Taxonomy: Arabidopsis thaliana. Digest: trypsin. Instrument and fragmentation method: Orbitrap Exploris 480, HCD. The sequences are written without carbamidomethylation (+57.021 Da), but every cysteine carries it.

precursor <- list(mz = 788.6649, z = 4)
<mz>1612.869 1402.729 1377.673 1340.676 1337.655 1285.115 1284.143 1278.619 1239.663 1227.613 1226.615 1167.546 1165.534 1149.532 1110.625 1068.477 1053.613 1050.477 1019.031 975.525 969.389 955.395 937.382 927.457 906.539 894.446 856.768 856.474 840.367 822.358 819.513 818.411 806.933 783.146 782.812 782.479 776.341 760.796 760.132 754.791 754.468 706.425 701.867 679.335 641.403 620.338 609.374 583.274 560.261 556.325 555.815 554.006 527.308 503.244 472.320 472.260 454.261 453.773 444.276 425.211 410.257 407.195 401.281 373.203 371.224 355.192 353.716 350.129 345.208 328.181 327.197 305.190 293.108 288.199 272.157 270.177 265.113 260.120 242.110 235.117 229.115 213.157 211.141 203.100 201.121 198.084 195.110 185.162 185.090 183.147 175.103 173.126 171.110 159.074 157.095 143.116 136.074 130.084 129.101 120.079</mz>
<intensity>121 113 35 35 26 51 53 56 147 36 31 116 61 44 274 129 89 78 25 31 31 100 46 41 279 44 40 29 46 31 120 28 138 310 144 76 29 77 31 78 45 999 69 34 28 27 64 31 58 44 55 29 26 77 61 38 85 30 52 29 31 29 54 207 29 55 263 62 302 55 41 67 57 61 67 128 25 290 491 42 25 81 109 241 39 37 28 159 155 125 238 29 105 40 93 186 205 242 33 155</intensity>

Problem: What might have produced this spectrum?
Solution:
1) TTGIVLDSGDGVSHTVPIYEGFSLPHAILR | 99%

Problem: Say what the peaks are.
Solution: 120.079 imm(F), 129.101 internal GV-28, 136.074 imm(Y), 143.116 internal GI-28, 157.095 internal GV, 159.074 internal TG, 171.110 internal GI, 173.126 internal TV-28, 175.103 a2, 183.147 internal PI-28, 185.090 b2-18, 185.162 internal IV-28, 201.121 internal TV, 203.100 b2, 211.141 internal PI, 213.157 internal IV, 229.115 internal LD, 235.117 internal PH, 242.110 b3-18, 260.120 b3, 265.113 internal YE-28, 270.177 internal GIV, 272.157 internal TGI, 288.199 y2, 293.108 internal YE, 305.190 y5^2, 328.181 internal VLD, 345.208 a4, 350.129 internal YEG, 353.716 y6^2, 355.192 b4-18, 371.224 internal TGIV, 373.203 b4, 401.281 y3, 410.257 y7^2, 425.211 internal VSHT, 453.773 y8^2, 454.261 b5-18, 472.320 y4, 503.244 internal PIYE, 527.308 y9^2, 555.815 y10^2, 560.261 internal PIYEG, 609.374 y5, 620.338 y11^2, 701.867 y12^2, 706.425 y6, 806.933 y14^2, 819.513 y7, 856.474 y15^2, 906.539 y8, 975.525 y17^2, 1019.031 y18^2, 1053.613 y9, 1110.625 y10, 1226.615 y23^2, 1239.663 y11, 1340.676 y25^2, 1402.729 y12, 1612.869 y14

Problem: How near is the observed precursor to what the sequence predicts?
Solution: That is an error of -1.4 ppm, since the calculated m/z is 788.6660.

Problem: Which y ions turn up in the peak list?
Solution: y2, y3, y4, y5, y6, y7, y8, y9, y10, y11, y12, y14, y15, y17, y18, y23 and y25.

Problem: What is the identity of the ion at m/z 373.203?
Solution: The peak at m/z 373.203 is the ion b4, which here means the first 4 residues (TTGI), charge 1+.